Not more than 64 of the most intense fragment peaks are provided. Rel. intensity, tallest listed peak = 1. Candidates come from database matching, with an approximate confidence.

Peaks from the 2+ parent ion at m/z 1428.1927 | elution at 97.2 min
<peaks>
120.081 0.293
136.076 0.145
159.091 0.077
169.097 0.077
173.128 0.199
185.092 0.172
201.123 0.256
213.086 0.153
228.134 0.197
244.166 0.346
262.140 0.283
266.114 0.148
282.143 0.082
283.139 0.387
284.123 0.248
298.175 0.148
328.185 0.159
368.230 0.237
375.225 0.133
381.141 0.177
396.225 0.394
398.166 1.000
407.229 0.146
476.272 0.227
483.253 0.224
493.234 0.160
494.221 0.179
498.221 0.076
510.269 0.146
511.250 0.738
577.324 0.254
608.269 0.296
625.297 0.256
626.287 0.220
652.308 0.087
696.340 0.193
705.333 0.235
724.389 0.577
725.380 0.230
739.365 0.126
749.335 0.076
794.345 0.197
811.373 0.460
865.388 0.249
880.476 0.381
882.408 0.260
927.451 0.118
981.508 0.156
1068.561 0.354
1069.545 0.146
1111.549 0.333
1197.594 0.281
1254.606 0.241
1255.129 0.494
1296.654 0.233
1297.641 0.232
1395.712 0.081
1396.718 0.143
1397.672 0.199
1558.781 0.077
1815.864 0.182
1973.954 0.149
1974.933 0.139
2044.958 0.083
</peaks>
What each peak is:
- Imm-F, 120.081
- Imm-Y, 136.076
- Imm-W, 159.091
- int PA, 169.097
- a2, 185.092
- b2, 213.086
- int NI, 228.134
- y2, 262.140
- b3-H2O, 266.114
- int PAN, 283.139
- b3, 284.123
- int VVE, 328.185
- y3, 375.225
- b4-NH3, 381.141
- int PANI, 396.225
- b4, 398.166
- y4, 476.272
- a5, 483.253
- b5-H2O, 493.234
- b5-NH3, 494.221
- int PANIN, 510.269
- b5, 511.250
- y5, 577.324
- b6-NH3, 608.269
- b6, 625.297
- int PANINW, 696.340
- y6, 724.389
- b7-NH3, 794.345
- b7, 811.373
- b8-NH3, 865.388
- y8, 880.476
- b8, 882.408
- y9, 981.508
- y10, 1068.561
- y11, 1197.594
- y12, 1296.654
- y13, 1395.712
- y14, 1558.781
- y19, 1973.954
Putative IDs: {"DPANINWASAGAEYVVESTGVFTTIDK": 0.99}
Calculated mass: 2854.3661 Da
Error: +1.7 ppm
Explained intensity: 68%
Backbone bonds with an ion: 19 of 26
Protein's organism: Drosophila melanogaster
Measured neutral mass: 2854.371 Da

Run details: organism=Drosophila melanogaster. Protein cleavage by trypsin. Instrument used: Q Exactive. Fragmentation used: HCD.